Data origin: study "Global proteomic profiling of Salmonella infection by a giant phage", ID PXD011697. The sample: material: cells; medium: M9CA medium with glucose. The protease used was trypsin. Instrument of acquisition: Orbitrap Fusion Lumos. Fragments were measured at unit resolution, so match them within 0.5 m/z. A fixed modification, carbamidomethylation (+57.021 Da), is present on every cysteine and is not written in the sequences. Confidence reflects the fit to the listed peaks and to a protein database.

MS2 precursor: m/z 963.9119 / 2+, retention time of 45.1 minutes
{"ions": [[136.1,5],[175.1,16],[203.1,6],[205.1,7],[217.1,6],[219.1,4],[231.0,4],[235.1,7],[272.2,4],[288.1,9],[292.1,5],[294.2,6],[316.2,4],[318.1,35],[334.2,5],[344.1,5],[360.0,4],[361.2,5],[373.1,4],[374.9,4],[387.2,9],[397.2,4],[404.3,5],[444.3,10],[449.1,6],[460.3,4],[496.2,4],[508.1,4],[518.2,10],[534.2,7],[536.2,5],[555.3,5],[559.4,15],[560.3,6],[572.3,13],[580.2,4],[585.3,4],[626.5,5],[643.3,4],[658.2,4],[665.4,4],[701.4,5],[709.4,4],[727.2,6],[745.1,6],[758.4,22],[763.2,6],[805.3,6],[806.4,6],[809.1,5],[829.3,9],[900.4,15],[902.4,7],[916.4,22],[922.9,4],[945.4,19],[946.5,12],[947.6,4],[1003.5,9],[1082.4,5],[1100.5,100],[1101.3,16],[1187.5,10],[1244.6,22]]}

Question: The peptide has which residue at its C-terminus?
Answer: Arginine [R].

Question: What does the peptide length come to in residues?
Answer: It contains 19 residues.

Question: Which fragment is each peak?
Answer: 288.1 y2; 387.2 y3; 444.3 y4; 572.3 y5; 701.4 y6; 758.4 y7; 829.3 y8; 916.4 y9; 1003.5 y10; 1100.5 y11; 1187.5 y12; 1244.6 y13; 805.3 y16++; 203.1 b2; 318.1 b3; 449.1 b4; 536.2 b5; 555.3 y5-NH3; 1082.4 y11-H2O; 518.2 b5-H2O; 508.1 a5; 175.1 y1 or a2; 1101.3 y11 iso1

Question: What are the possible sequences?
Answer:
1. SDDMSM[+15.9949]GSPSSAGEQGVLR	98%

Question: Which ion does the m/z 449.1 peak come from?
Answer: m/z 449.1, ion b4, the first 4 residues (SDDM), charge 1+.

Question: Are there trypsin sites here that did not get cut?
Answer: No missed cleavages.

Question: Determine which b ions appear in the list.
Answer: b2, b3, b4 and b5.

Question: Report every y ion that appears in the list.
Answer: y2, y3, y4, y5, y6, y7, y8, y9, y10, y11, y12, y13 and y16.